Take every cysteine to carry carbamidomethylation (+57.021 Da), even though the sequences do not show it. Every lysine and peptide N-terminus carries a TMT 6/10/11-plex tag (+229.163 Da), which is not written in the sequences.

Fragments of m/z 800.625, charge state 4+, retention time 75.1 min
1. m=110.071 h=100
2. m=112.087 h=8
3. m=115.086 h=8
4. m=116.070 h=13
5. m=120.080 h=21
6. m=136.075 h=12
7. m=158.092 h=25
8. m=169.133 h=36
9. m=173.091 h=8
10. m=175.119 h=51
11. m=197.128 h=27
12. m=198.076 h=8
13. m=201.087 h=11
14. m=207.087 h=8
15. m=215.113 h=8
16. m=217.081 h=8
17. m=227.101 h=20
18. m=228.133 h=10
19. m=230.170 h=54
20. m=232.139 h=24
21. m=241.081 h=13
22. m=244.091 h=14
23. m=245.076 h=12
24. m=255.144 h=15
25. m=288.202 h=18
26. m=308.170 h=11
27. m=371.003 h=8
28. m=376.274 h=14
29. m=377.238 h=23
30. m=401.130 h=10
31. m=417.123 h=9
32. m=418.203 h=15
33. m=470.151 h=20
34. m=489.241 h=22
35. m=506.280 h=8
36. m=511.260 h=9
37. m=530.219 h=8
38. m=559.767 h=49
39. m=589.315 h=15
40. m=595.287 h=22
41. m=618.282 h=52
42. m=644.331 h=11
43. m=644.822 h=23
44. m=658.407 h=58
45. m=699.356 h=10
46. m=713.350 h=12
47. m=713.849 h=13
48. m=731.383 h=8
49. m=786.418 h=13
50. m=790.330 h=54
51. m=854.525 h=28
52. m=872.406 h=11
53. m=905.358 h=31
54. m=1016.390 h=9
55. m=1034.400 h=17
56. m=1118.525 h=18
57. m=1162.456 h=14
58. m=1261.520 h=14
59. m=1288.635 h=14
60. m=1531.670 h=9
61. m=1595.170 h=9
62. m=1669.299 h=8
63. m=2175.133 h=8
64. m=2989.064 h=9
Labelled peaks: {"175.119": "y1+ +R", "232.139": "y2+ +G", "418.203": "y4+ +GE", "489.241": "y5+ +A", "618.282": "y6+ +E", "790.330": "y8+ +GD", "905.358": "y9+ +N[+0.9840]", "1034.400": "y10+ +E", "1162.456": "y11+ +Q", "1261.520": "y12+ +V", "377.238": "b1+ +F", "589.315": "b3+ +PD", "1118.525": "b7+", "559.767": "b7++", "595.287": "b8++ +A", "1288.635": "b9+ +V", "644.822": "b9++", "713.350": "b10++ +H", "158.092": "y1-NH3+", "215.113": "y2-NH3+", "1016.390": "y10-H2O+", "169.133": "internal PV-CO", "173.091": "internal EA-CO", "197.128": "internal PV", "201.087": "internal EA", "217.081": "internal EN[+0.9840]-CO", "227.101": "internal EP", "228.133": "internal VQ", "244.091": "internal GEG", "245.076": "internal EN[+0.9840]", "308.170": "internal AVH", "417.123": "internal EN[+0.9840]GD", "530.219": "internal DREE", "110.071": "immonium H", "112.087": "immonium R-NH3", "120.080": "immonium F", "230.170": "whole tag", "713.849": "b10++ isotope"}
Potential peptides: {"FPDREEN[+0.9840]AVHSTEPVVQEN[+0.9840]GDEAGEGR": "90%"}
Mods: deamidation on N7 and deamidation on N19 | Molecular formula: C130[13C]4H204N37[15N]O53 | Calculated mass: 3198.4540 Da | Intensity explained: 72% | Bonds covered: 16 of 26 | From protein: Vigilin (HDLBP, Q00341) | Residues the ladder does not order: P2-D3, R4-N7, S11-V15, G20-D21, G24-E25

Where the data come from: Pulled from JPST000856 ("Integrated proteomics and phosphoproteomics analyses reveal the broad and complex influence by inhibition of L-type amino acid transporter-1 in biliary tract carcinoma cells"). The biological source of the sample is Homo sapiens. Recorded for this sample: strain: KKU-100; material: biliary tract cancer cells; extract: whole proteome. The digestion used trypsin. Analysis was carried out on Q Exactive.